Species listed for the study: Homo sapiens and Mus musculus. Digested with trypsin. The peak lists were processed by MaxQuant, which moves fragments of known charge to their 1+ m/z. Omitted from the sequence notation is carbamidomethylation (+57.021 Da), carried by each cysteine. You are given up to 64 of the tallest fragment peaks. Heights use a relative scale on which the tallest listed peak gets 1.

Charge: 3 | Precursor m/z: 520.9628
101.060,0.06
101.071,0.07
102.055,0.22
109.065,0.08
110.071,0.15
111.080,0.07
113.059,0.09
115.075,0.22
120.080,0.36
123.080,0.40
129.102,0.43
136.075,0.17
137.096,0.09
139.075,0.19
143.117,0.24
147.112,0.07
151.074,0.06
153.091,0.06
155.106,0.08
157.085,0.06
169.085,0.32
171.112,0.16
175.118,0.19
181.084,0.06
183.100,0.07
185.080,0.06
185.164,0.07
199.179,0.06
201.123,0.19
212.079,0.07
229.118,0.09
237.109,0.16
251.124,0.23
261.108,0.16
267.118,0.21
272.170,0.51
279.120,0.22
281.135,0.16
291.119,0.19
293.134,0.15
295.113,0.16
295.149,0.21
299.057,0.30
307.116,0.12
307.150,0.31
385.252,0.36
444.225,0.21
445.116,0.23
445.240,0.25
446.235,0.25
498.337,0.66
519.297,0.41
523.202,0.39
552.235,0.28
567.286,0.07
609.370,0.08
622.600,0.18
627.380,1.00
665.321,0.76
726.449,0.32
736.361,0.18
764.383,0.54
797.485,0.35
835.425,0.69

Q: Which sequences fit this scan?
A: AVHEDIVAVELLPR
Match confidence: near certain
Other candidates: none in contention

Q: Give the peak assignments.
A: 102.055 is Imm-E, 110.071 is Imm-H, 143.117 is a2, 171.112 is b2, 175.118 is y1, 201.123 is int. DI-CO, 229.118 is int. DI, 272.170 is y2, 385.252 is y3, 498.337 is y4, 552.235 is b5, 609.370 is y5-H2O, 627.380 is y5, 665.321 is b6, 726.449 is y6, 764.383 is b7, 797.485 is y7, 835.425 is b8

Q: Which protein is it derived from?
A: Exosome complex exonuclease RRP44 (Dis3, Q9CSH3, Mus musculus), residues 286 to 299.

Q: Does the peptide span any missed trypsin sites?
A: No missed cleavages.

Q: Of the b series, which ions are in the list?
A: b2, b5, b6, b7 and b8.